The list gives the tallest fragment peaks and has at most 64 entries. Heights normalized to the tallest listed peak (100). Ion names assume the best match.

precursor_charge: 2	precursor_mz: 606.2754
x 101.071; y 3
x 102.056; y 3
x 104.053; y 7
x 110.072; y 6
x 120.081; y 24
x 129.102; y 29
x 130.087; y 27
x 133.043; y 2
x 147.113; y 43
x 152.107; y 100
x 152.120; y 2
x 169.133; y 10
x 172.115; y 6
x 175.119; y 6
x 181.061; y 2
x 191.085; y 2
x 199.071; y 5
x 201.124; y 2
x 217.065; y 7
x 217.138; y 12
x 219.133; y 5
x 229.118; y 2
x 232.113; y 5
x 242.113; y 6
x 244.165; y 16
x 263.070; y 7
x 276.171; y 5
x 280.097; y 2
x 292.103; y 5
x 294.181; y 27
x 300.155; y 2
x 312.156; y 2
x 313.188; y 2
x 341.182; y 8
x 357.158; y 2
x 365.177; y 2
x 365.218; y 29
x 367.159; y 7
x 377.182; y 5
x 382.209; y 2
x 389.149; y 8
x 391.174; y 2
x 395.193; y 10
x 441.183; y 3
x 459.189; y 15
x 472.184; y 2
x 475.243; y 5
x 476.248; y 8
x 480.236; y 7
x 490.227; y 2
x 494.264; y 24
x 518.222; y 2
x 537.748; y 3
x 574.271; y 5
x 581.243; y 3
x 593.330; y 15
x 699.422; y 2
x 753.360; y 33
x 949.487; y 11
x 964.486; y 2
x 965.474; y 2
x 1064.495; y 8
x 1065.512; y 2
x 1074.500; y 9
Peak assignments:
imm E	102.06
imm M	104.05
imm F	120.08
y1-H2O	129.10
y1-NH3	130.09
imm C(cam)	133.04
y1	147.11
b2-CH4SO	199.07
internal-VE-CO	201.12
internal-VE	229.12
b2	263.07
y2-H2O	276.17
y2	294.18
internal-VEA	300.16
internal-DK[Crotonyl]	312.16
internal-K[Crotonyl]C[Carbamidomethyl]	357.16
y3	365.22
y6^2	377.18
internal-C[Carbamidomethyl]VE	389.15
b3-CH4SO	395.19
b3-H2O	441.18
b3	459.19
internal-DK[Crotonyl]C[Carbamidomethyl]	472.18
y7^2	475.24
y4-H2O	476.25
y4	494.26
y5	593.33
y6	753.36
y7	949.49
y8	1064.50
Possible identities:
1) M[Oxidation]DK[Crotonyl]C[Carbamidomethyl]VEAFK (99%)
Mods: oxidation on M1, crotonylation on K3 and carbamidomethylation on C4
Calculated monoisotopic mass: 1210.5362 Da
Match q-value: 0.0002
Organism: Escherichia coli
Order not shown by the fragments: none

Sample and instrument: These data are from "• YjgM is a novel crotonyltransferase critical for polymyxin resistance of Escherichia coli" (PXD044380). Origin (species): Escherichia coli. The sample: material: whole-cell protein; genotype: wild type; extract: crotonyl-lysine peptide enrichment. Digestion of the proteins employed trypsin. MS instrument: Q Exactive | fragmentation: HCD.